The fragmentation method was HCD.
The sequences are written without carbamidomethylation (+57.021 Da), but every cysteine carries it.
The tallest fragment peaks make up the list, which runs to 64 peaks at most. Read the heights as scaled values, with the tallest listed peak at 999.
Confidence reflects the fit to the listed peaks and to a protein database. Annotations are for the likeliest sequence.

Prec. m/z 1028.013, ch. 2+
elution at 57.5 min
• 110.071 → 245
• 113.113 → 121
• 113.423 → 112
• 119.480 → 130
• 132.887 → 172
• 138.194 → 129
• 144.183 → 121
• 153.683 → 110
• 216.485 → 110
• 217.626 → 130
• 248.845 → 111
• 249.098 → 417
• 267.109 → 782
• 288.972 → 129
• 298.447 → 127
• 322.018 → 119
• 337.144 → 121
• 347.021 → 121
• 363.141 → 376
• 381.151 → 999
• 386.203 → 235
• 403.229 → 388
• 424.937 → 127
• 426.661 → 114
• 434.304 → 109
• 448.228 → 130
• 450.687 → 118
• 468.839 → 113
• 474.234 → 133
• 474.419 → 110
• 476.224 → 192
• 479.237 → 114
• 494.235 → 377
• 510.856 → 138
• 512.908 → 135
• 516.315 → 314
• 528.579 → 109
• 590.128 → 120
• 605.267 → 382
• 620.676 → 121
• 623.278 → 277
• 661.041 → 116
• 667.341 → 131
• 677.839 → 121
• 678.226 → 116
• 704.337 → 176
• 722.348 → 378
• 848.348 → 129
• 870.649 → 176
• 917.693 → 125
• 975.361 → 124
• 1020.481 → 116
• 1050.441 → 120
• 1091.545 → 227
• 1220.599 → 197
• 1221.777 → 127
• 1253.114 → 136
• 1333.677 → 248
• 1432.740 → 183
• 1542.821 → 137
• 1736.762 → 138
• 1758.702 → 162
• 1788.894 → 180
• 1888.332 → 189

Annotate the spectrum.
y4: 403.229
y5: 516.315
y10: 1091.545
y11: 1220.599
y12: 1333.677
y12^2: 667.341
y13: 1432.740
y16: 1788.894
b2: 267.109
b3: 381.151
b4: 494.235
b5: 623.278
b6: 722.348
y4-NH3: 386.203
b2-H2O: 249.098
b3-H2O: 363.141
b4-H2O: 476.224
b5-H2O: 605.267
b6-H2O: 704.337
imm H: 110.071

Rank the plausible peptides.
EHNIEVLEGNEQFINAAK (99%)

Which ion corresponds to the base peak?
Peak at m/z 381.151, assigned b3: the first 3 residues (EHN), charge 1+.